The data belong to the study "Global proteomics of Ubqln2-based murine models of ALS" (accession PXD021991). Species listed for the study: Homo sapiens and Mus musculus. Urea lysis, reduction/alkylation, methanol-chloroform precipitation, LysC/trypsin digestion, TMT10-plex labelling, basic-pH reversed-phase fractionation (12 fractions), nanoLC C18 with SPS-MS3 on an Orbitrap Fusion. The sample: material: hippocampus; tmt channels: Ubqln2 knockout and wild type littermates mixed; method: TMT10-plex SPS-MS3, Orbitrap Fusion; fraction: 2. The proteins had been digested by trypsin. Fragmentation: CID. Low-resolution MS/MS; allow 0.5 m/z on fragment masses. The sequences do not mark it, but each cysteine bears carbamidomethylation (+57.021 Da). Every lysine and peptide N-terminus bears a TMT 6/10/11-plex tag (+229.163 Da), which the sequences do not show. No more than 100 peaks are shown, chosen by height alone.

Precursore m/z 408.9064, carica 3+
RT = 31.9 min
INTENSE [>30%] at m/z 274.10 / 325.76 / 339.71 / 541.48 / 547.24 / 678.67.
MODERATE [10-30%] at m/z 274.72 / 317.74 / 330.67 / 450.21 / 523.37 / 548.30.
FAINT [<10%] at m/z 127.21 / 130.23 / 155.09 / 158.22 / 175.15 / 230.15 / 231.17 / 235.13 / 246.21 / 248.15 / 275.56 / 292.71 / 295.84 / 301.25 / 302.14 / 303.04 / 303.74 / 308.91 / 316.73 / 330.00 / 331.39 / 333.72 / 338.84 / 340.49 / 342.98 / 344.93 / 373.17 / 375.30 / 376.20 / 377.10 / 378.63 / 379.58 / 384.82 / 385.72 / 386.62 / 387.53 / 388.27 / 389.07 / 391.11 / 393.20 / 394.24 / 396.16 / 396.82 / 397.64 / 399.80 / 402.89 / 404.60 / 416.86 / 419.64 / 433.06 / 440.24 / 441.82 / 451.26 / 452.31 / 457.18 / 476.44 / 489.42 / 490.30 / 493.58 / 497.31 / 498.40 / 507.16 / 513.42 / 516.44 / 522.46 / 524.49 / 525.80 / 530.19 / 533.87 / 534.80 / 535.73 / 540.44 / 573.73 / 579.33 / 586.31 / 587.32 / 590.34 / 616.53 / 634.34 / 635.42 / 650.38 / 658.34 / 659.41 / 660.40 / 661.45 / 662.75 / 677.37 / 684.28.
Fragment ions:
450.21 y(4)
547.24 y(5)
274.10 y(5)(2+)
541.48 b(3)
339.71 b(4)(2+)
490.30 b(7)(2+)
525.80 b(8)(2+)
376.20 y(3)-NH3
523.37 b(3)-H2O
660.40 b(4)-H2O
330.67 b(4)-H2O(2+)
342.98 y(6)(2+) or b(1)
402.89 precursor-H2O(3+)
377.10 y(3)-NH3+i
451.26 y(4)+i
524.49 b(3)-H2O+i
548.30 y(5)+i
661.45 b(4)-H2O+i
Peptide call: LPTHPGFAR (confidence 99%)
Modified residues: only the fixed ones; Monoisotopic mass: 1223.6978 Da; Share of listed intensity explained: 63%; Bond coverage: 5 of 8; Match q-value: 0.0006; Protein's organism: Mus musculus; Order not fixed by the main ion series: L1-T3, G6-F7